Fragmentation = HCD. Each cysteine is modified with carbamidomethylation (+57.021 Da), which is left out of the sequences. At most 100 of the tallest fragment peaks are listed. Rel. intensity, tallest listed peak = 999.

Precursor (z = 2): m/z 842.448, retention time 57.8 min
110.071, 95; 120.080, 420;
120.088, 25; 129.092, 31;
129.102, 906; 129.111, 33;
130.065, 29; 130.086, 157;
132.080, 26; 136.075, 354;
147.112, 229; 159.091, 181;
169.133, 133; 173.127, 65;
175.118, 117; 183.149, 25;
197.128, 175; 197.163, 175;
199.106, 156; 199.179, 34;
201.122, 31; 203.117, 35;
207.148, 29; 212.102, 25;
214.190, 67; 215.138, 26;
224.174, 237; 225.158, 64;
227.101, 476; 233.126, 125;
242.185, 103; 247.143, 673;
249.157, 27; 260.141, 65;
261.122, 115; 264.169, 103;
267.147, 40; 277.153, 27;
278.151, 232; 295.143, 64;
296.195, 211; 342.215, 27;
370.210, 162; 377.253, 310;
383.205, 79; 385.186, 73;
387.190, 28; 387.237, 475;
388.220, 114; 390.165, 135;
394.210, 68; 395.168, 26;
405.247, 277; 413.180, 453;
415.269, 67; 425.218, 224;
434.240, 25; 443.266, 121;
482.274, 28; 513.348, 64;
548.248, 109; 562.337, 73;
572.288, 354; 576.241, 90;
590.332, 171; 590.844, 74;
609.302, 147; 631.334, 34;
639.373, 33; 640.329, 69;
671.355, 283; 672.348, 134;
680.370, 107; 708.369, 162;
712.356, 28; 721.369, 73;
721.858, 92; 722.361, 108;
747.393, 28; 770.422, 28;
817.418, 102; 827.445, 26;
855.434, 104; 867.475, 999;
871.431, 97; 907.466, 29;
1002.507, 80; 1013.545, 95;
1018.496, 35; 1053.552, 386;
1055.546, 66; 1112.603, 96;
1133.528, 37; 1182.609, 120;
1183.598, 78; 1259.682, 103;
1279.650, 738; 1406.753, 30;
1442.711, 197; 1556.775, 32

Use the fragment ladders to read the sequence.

In neutral form, the 2+ precursor at m/z 842.448 has a mass of 1682.881 Da.

y series, C-terminal end first, starting from the mass of water plus a proton (19.018):
y1 147.112: +128.094 = K
y2 278.151: +131.039 = M
y3 425.218: +147.067 = F
y4 572.288: +147.070 = F
y5 671.355: +99.067 = V
y6 770.422: +99.067 = V
y7 867.475: +97.053 = P
y8 1053.552: +186.077 = W
y9 1182.609: +129.057 = E
y10 1279.650: +97.041 = P
y11 1442.711: +163.061 = Y
Step from the last y ion to MH+: 241.18 = possibly K + L/I (order not shown)

b series, N-terminal end first, starting from the mass of a proton (1.007):
b2 242.185: +241.178 = possibly K + L/I (order not shown)
b3 405.247: +163.062 = Y
b5 631.334: +226.087 = possibly E + P (order not shown)
b6 817.418: +186.084 = W
b8 1013.545: +196.127 = possibly P + V (order not shown)
b9 1112.603: +99.058 = V
b10 1259.682: +147.079 = F
b11 1406.753: +147.071 = F
From the final b ion to the whole peptide (MH+ minus water): 259.13 = possibly K + M (order not shown)

From these steps alone: <241.178>YPEWPVVFFMK.

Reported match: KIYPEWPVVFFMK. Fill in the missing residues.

241.178: KI, 241.179 by calculation
Total: 1682.889 Da calculated, 1682.881 Da from the precursor.

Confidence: confident, 99%
Peak identities: y1 = 147.112, y2 = 278.151, y3 = 425.218, y4 = 572.288, y5 = 671.355, y6 = 770.422, y7 = 867.475, y7++ = 434.240, y8 = 1053.552, y9 = 1182.609, y10 = 1279.650, y10++ = 640.329, y11 = 1442.711, y11++ = 721.858, b2 = 242.185, b3 = 405.247, b5 = 631.334, b6 = 817.418, b8 = 1013.545, b9 = 1112.603, b10 = 1259.682, b11 = 1406.753, y1-H2O = 129.102, y1-NH3 = 130.086, y2-H2O = 260.141, y2-NH3 = 261.122, b2-H2O = 224.174, b2-NH3 = 225.158, b3-H2O = 387.237, b3-NH3 = 388.220, a2 = 214.190, a3 = 377.253, internal-PV-CO = 169.133, internal-PV = 197.128, internal-PE-CO = 199.106, internal-PE = 227.101, internal-VF = 247.143, internal-IY-CO = 249.157, internal-FF-CO = 267.147, internal-IY = 277.153, internal-FF = 295.143, internal-PVV = 296.195, internal-WPV = 383.205, internal-YPE = 390.165, internal-VFF = 394.210, internal-PEW-H2O = 395.168, internal-PEW = 413.180, internal-PVVF = 443.266, internal-WPVV = 482.274, internal-YPEW = 576.241, internal-PVVFF = 590.332, internal-PEWPV = 609.302, internal-PEWPVV = 708.369, internal-PVVFFM = 721.369, immonium F = 120.080, immonium Y = 136.075, immonium W = 159.091, y11++ M+1 = 722.361